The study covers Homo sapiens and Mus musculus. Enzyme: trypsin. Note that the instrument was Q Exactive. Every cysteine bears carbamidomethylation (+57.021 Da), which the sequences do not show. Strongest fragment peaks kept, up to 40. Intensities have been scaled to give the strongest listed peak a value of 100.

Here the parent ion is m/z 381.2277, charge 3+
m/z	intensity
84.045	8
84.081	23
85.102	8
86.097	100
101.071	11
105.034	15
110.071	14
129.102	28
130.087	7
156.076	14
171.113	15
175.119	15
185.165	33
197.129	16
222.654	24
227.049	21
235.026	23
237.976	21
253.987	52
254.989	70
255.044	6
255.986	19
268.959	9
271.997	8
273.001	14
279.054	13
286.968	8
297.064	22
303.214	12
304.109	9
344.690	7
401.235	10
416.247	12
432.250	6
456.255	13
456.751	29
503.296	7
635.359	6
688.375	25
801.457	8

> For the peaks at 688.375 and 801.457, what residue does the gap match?
Observed 113.082, residue mass 113.084, matched to leucine or isoleucine (L/I).

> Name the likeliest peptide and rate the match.
LVQLGQAEKR 0.99

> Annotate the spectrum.
- immonium L/I, 86.097
- a2, 185.165
- y8-17^2+, 456.751
- y6, 688.375
- immonium K-17, 84.081
- y1, 175.119
- y8-18^2+, 456.255
- y2, 303.214
- immonium Q, 101.071
- y7^2+, 401.235
- immonium E-18, 84.045
- y7, 801.457
- y4, 503.296
- y6^2+, 344.690

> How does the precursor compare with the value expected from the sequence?
The calculated m/z is 381.2278, so the error is -0.2 ppm.